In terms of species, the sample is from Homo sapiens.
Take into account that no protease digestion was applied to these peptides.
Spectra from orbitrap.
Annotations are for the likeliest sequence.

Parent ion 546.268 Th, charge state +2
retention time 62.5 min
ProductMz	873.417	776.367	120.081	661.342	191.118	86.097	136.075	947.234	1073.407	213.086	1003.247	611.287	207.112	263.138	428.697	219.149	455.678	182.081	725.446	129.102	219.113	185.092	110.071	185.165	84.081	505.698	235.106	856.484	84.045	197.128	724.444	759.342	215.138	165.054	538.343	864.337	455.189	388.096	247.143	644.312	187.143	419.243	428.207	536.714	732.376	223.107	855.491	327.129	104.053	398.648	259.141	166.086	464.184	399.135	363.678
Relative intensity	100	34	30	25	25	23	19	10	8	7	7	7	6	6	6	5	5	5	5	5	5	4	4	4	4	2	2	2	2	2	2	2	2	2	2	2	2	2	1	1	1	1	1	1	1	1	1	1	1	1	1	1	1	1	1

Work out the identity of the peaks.
166.086: y1 +F | 263.138: y2 +P | 419.243: y3 +R | 661.342: y5 +NQ | 776.367: y6 +D | 873.417: y7 +P | 219.113: b2 +AF | 644.312: y5-NH3 | 759.342: y6-NH3 | 428.207: y7-H2O^2 | 428.697: y7-NH3^2 | 191.118: a2 | 185.092: internal-PD-CO | 213.086: internal-PD | 327.129: internal-PDN | 455.189: internal-PDNQ | 611.287: internal-PDNQR | 84.045: Q-NH3 immonium | 120.081: F immonium

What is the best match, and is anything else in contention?
AFPDNQRPF
Reliability: secure